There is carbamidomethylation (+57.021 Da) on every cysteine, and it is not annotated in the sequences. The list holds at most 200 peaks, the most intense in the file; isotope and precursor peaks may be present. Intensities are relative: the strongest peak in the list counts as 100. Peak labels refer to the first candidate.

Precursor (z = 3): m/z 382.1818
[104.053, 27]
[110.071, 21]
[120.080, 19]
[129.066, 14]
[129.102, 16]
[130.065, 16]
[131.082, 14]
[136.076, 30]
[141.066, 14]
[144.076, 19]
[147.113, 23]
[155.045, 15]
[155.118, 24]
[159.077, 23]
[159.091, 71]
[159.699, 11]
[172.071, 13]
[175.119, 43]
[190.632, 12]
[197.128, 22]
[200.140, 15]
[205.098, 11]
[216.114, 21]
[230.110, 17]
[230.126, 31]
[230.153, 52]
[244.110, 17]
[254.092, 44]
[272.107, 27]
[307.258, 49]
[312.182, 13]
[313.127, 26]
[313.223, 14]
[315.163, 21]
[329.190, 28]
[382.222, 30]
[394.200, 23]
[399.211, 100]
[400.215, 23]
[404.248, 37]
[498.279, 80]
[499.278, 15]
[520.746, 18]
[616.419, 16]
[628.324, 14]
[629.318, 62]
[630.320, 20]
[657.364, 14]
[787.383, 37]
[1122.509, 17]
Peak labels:
104.053 → Imm-M
110.071 → Imm-H
131.082 → internal GT-28
141.066 → internal GT-18
144.076 → a2
155.045 → b2-17
159.077 → internal GT
159.091 → Imm-W
172.071 → b2
175.119 → y1
216.114 → internal GW-28
244.110 → internal GW
312.182 → y2
315.163 → y5^2
394.200 → y7^2
399.211 → y3
400.215 → y3 isotope
498.279 → y4
499.278 → y4 isotope
629.318 → y5
630.320 → y5 isotope
787.383 → y7
Peptide: NGWGTMVSHR (very strong)
Modified residues: none; Chemical formula: C48H73N17O14S; Mass error: -0.7 ppm; Bonds covered: 7 of 9; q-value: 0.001; Measured neutral mass: 1143.524 Da

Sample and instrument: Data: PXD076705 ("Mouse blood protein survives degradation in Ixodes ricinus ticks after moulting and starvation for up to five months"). The sample material stems from Ixodes ricinus. Proteins were subjected to digestion with trypsin. Spectra were acquired by HCD fragmentation; the instrument was Q Exactive HF.